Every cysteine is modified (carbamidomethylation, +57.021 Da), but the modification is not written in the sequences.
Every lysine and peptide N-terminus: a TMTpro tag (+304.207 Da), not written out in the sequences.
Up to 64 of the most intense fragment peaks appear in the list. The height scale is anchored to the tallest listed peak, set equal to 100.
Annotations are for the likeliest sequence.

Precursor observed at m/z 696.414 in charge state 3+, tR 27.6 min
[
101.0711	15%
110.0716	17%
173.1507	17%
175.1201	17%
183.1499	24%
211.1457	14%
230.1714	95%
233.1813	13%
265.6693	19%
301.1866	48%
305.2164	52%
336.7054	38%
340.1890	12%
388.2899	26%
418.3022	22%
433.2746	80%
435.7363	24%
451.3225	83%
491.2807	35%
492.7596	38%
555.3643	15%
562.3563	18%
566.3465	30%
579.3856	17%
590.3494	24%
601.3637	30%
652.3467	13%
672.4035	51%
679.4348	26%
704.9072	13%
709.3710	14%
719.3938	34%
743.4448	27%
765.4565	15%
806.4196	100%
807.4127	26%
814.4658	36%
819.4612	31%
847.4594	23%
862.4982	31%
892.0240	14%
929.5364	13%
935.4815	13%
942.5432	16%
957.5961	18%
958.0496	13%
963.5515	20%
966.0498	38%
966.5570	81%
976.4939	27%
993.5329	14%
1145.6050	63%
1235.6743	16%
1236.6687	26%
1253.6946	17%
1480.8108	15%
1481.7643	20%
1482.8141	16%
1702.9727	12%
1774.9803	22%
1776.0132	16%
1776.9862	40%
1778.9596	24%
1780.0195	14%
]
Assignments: 451.3225 y1 +K, 566.3465 y2 +D, 679.4348 y3 +L, 491.2807 b2 +GE, 590.3494 b3 +V, 719.3938 b4 +E, 847.4594 b5 +Q, 976.4939 b6 +E, 704.9072 b7^2 +K, 562.3563 a3, 819.4612 a5, 101.0711 immonium Q, 305.2164 cleaved tag
Hits: {"GEVEQEKLDK": "confident, 99%"}
Chemical formula: C73[13C]21H158N16[15N]6O29; Calculated monoisotopic mass: 2086.2092 Da; Bonds covered: 8 of 9; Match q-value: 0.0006; Protein match: Plasma membrane calcium-transporting ATPase 4 (Atp2b4, Q6Q477); Location: 737-746; Organism: Mus musculus; Measured neutral mass: 2086.220 Da

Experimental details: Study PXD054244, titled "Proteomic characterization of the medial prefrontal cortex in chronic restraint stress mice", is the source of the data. Organism of origin: Mus musculus. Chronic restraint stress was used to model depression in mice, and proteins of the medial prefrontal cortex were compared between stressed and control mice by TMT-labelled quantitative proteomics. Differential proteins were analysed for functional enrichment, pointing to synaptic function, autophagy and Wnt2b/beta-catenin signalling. Sample conditions: material: medial prefrontal cortex. Digestion protease: trypsin. Measurements were performed with Orbitrap Fusion Lumos as the instrument.